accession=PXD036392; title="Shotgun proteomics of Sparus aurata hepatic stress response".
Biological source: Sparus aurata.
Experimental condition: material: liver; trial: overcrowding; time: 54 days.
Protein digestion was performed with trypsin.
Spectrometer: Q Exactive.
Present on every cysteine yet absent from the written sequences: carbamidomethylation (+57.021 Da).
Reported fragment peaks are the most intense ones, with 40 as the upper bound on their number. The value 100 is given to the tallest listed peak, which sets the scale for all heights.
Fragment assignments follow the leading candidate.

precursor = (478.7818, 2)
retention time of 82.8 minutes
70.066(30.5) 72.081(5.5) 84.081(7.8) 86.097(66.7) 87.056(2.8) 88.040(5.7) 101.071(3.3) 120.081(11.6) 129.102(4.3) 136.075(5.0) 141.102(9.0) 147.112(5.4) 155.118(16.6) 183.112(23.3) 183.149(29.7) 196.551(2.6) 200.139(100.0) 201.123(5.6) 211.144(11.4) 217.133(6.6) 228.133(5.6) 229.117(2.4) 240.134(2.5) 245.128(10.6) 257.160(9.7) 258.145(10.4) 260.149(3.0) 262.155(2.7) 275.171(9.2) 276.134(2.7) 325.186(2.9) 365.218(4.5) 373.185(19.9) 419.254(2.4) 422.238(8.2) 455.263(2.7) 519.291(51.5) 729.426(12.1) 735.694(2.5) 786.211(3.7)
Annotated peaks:
- 70.066: immonium P
- 84.081: immonium K-NH3
- 86.097: immonium L/I
- 87.056: a1
- 101.071: immonium Q
- 120.081: immonium F
- 129.102: y1-H2O
- 147.112: y1
- 183.149: int LP-CO
- 200.139: a2
- 211.144: int LP
- 217.133: int PF-CO
- 228.133: b2
- 245.128: int PF
- 257.160: y2-H2O
- 258.145: y2-NH3
- 260.149: y4²⁺
- 275.171: y2
- 276.134: int FQ
- 325.186: b3
- 365.218: y6²⁺
- 373.185: int PFQ
- 422.238: y3
- 455.263: int PLPF
- 519.291: y4
- 729.426: y6
Possible peptides: {"NLPLPFQK": "99%"}
PTMs: none | Elemental formula: C46H73N11O11 | Precursor error: -0.1 ppm | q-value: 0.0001 | From protein: Cytochrome P450, family 2, subfamily X, polypeptide 9 (LOC115586055, A0A671VMC7) | Location: 279-286 | Observed mass: 955.549 Da